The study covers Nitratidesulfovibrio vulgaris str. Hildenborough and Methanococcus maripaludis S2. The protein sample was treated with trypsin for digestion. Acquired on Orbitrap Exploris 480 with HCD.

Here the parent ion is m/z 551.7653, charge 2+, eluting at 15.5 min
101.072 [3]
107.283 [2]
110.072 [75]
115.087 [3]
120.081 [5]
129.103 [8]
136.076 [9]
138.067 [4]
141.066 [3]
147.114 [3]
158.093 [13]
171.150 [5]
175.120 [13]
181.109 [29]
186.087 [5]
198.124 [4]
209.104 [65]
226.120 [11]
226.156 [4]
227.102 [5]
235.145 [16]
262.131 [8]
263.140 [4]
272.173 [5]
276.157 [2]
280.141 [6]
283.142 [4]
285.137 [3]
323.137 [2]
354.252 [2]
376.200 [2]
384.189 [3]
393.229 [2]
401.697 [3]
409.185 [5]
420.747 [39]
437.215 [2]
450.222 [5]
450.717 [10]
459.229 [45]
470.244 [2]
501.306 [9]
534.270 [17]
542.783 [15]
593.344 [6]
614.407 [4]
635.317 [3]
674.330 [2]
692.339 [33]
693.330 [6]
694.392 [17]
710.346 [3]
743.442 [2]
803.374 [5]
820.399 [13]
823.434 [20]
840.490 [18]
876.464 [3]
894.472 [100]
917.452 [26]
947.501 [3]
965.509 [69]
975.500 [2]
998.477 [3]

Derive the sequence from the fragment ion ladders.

Precursor neutral mass is 1101.516 Da (m/z 551.7653, charge state 2+).

The y ions, taken from the C-terminus, build up from water plus a proton (19.018):
y1 175.120: +156.102 = R
y3 437.215: +262.095 = possibly D + F, or M + M (order not shown)
y4 534.270: +97.055 = P
y5 635.317: +101.047 = T
y6 692.339: +57.022 = G
y7 820.399: +128.060 = Q
y8 917.452: +97.053 = P
The gap from the last y ion to the whole peptide (MH+) is 185.07, which corresponds to possibly A + N, or G + Q (order not shown)

b ladder (N-terminus first), start = proton (1.007):
b2 186.087: +185.080 = possibly A + N, or G + Q (order not shown)
b3 283.142: +97.055 = P

Combined: [185.080 Da]PQGTP[262.095 Da]R. These steps give only the mass of each gap.

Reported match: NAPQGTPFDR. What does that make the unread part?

The gap of 185.080 is NA, calculated 185.080.
The gap of 262.095 is FD, calculated 262.095.
The peptide's calculated mass is 1101.520 Da.

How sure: 0.90
Peak assignments:
mz,ion
101.072,immonium Q
120.081,immonium F
158.093,a(2)
175.120,y(1)
186.087,b(2)
283.142,b(3)
384.189,PQGT internal
401.697,y(7)-H2O^2
437.215,y(3)
450.222,y(8)-H2O^2
450.717,y(8)-NH3^2
459.229,y(8)^2
534.270,y(4)
635.317,y(5)
674.330,y(6)-H2O
692.339,y(6)
803.374,y(7)-NH3
820.399,y(7)
917.452,y(8)
Likely also present: HAAETSIFAR, 2+, precursor 551.79. Ions: b(2) 209.104, b(3) 280.141, y(3) 393.229, b(4) 409.185, y(5) 593.344, y(6) 694.392, b(7) 710.346, y(7) 823.434, y(8) 894.472, y(9) 965.509